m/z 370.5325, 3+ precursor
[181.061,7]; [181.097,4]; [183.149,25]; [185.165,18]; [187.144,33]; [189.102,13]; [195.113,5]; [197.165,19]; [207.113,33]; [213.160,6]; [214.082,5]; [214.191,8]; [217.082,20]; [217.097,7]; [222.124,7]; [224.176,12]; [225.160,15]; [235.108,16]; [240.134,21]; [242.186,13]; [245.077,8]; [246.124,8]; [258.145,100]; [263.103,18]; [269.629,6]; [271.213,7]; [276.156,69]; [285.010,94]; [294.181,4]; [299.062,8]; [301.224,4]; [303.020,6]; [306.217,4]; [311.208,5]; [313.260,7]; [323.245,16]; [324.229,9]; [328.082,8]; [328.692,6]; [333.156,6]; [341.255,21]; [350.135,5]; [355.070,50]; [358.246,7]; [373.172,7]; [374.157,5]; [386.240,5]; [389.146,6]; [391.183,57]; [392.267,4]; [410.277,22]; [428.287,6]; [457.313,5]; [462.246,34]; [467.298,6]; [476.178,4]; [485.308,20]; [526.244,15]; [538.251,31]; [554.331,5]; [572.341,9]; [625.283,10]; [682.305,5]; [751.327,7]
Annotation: 185.17 = internal LV-CO, 207.11 = internal SF-CO, 213.16 = internal LV, 214.19 = a2, 217.08 = internal DE-CO, 217.10 = internal SF-H2O, 224.18 = b2-H2O, 225.16 = b2-NH3, 235.11 = internal SF, 242.19 = b2, 245.08 = internal DE, 258.15 = y2-H2O, 263.10 = internal FD, 269.63 = y4²⁺, 276.16 = y2, 313.26 = a3, 323.25 = b3-H2O, 324.23 = b3-NH3, 341.26 = b3, 350.14 = internal SFD, 373.17 = y3-H2O, 374.16 = y3-NH3, 391.18 = y3, 410.28 = b4-H2O, 428.29 = b4, 457.31 = a5, 467.30 = b5-H2O, 485.31 = b5, 538.25 = y4, 554.33 = b6-H2O, 572.34 = b6, 625.28 = y5, 682.31 = y6, 751.33 = y7-H2O
Suggested sequence: KLVSGSFDEK
Certainty: 99%
Alternative assignments: none found
Modified residues: none
Molecular formula: C49H80N12O17
Mass error: -0.7 ppm
Share of listed intensity explained: 59%
Backbone bonds with an ion: 7 of 9
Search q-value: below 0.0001
From protein: WD-repeat family protein (CT1986, Q8KB12)
Measured neutral mass: 1108.576 Da

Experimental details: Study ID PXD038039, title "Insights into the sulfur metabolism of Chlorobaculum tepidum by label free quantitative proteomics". The analysed material came from Chlorobaculum tepidum TLS. Conditions of this sample: material: whole cell lysate; time: 20 hours post incubation. Proteins were digested with trypsin. The spectra were recorded with HCD fragmentation.